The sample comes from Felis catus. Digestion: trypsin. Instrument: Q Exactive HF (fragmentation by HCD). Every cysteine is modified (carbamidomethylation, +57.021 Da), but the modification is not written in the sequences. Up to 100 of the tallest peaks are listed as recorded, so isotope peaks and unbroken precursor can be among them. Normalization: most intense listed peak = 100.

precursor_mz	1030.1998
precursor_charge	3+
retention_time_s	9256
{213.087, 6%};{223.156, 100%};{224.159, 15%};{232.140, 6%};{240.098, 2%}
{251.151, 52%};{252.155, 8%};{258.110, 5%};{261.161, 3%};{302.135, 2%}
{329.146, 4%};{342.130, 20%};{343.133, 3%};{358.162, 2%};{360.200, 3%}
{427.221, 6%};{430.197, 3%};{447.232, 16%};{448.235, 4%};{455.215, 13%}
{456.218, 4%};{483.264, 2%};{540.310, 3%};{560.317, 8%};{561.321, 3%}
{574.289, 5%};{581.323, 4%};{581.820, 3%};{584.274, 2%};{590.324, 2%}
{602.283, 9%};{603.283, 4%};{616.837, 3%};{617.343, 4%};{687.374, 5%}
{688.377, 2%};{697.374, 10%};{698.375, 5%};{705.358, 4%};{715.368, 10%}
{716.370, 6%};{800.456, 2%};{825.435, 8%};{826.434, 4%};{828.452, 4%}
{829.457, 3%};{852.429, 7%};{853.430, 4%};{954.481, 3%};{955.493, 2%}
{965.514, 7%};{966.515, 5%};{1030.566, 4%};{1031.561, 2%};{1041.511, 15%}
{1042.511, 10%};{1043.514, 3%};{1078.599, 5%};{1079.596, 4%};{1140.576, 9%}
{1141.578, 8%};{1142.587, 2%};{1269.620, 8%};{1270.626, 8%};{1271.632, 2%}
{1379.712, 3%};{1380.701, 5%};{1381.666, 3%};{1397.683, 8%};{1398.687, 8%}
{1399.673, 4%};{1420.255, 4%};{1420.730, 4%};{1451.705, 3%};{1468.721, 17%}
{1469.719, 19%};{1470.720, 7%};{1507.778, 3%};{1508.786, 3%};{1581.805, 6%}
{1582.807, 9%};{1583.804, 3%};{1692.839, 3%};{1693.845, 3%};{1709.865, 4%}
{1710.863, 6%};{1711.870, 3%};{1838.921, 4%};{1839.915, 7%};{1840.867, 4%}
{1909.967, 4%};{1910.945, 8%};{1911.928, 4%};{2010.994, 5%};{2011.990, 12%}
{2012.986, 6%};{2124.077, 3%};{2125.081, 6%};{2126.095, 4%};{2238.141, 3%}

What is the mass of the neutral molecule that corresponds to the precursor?
Neutral mass = 3 × (m/z − 1.00728) = 3087.578 Da.

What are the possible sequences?
1. HIPDEIFLLTAEQIAQEVSEQHLSQGR (99%)

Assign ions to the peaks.
213.087 internal PD
223.156 a_2
224.159 a_2 iso1
232.140 y_2
240.098 internal EQ-H2O
251.151 b_2
252.155 b_2 iso1
258.110 internal EQ
261.161 internal IF
302.135 internal TAE
329.146 internal AEQ
342.130 internal PDE
343.133 internal PDE iso1
358.162 internal DEI
360.200 y_3
430.197 internal TAEQ
447.232 y_4
448.235 y_4 iso1
455.215 internal IPDE
456.218 internal IPDE iso1
483.264 b_8++
560.317 y_5
561.321 y_5 iso1
581.323 b_10-H2O++
581.820 b_10-H2O++ iso1
590.324 b_10++
602.283 internal PDEIF
603.283 internal PDEIF iso1
616.837 b_11-H2O++
617.343 b_11-H2O++ iso1
697.374 y_6
698.375 y_6 iso1
705.358 b_6
715.368 internal PDEIFL
716.370 internal PDEIFL iso1
825.435 y_7
826.434 y_7 iso1
852.429 b_7
853.430 b_7 iso1
954.481 y_8
955.493 y_8 iso1
965.514 b_8
966.515 b_8 iso1
1041.511 y_9
1042.511 y_9 iso1
1043.514 y_9 iso2
1078.599 b_9
1079.596 b_9 iso1
1140.576 y_10
1141.578 y_10 iso1
1142.587 y_10 iso2
1269.620 y_11
1270.626 y_11 iso1
1271.632 y_11 iso2
1379.712 b_12
1397.683 y_12
1398.687 y_12 iso1
1451.705 y_13-NH3
1468.721 y_13
1469.719 y_13 iso1
1470.720 y_13 iso2
1507.778 b_13
1508.786 b_13 iso1
1581.805 y_14
1582.807 y_14 iso1
1583.804 y_14 iso2
1692.839 y_15-NH3
1693.845 y_15-NH3 iso1
1709.865 y_15
1710.863 y_15 iso1
1711.870 y_15 iso2
1838.921 y_16
1839.915 y_16 iso1
2010.994 y_18
2011.990 y_18 iso1
2012.986 y_18 iso2
2124.077 y_19
2125.081 y_19 iso1
2126.095 y_19 iso2

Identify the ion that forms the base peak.
Ion: a_2. m/z: 223.156. Corresponds to the first 2 residues (HI), charge 1+, minus CO.

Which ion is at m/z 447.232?
That's y_4 at m/z 447.232, in other words the last 4 residues (SQGR), charge 1+.

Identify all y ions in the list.
y2, y3, y4, y5, y6, y7, y8, y9, y10, y11, y12, y13, y14, y15, y16, y18 and y19.